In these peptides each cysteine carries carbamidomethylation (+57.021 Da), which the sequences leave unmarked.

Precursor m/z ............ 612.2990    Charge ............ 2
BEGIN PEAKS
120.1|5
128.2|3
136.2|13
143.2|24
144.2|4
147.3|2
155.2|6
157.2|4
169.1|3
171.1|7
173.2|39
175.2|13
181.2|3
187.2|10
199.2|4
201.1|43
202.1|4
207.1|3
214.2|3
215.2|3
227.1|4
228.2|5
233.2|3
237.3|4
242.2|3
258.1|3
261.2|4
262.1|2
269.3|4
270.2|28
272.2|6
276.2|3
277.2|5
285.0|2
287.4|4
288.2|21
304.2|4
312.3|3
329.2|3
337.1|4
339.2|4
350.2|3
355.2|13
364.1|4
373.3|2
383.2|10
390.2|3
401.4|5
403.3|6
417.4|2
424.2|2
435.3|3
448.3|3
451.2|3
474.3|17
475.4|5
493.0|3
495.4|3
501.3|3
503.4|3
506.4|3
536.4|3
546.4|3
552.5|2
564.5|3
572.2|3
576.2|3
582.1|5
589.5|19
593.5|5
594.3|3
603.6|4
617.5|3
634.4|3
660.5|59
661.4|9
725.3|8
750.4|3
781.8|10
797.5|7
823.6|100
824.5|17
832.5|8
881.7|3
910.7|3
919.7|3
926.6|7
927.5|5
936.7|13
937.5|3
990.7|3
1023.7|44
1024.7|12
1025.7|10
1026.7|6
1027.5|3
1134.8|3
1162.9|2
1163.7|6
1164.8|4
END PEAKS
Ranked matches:
1. AESLYADAVER | 0.99
Mods: none
Mass error: +0.4 ppm
Intensity explained: 60%
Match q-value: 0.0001
Species: Deinococcus radiodurans
Neutral mass: 1222.583 Da
Residues whose order the peaks leave open: A1-E2
Identified fragments: y(1) +R (175.2), y(2) +E (304.2), y(3) +V (403.3), y(4) +A (474.3), y(5) +D (589.5), y(6) +A (660.5), y(7) +Y (823.6), y(8) +L (936.7), y(9) +S (1023.7), b(2) +AE (201.1), b(3) +S (288.2), b(4) +L (401.4), b(5) +Y (564.5), b(7) +AD (750.4), b(3)-H2O (270.2), b(4)-H2O (383.2), b(5)-H2O (546.4), b(6)-H2O (617.5), a(2) (173.2), a(4) (373.3), imm. Y (136.2), y(4)+i (475.4), y(6)+i (661.4), y(7)+i (824.5), y(8)+i (937.5), y(9)+i (1024.7)

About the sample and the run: Species sampled: Deinococcus radiodurans R1 = ATCC 13939 = DSM 20539. Recorded for this sample: strain: R1 (ATCC 13939); material: whole-cell lysate; genotype: wild type; treatment: 8-oxoG-modified RNA bait; medium: TGY; time: harvested at OD600 0.8; extract: RNA affinity pull-down eluate. The sample was digested using trypsin. Peptide fragmentation: HCD. MS2 resolution: low (0.5 m/z tolerance).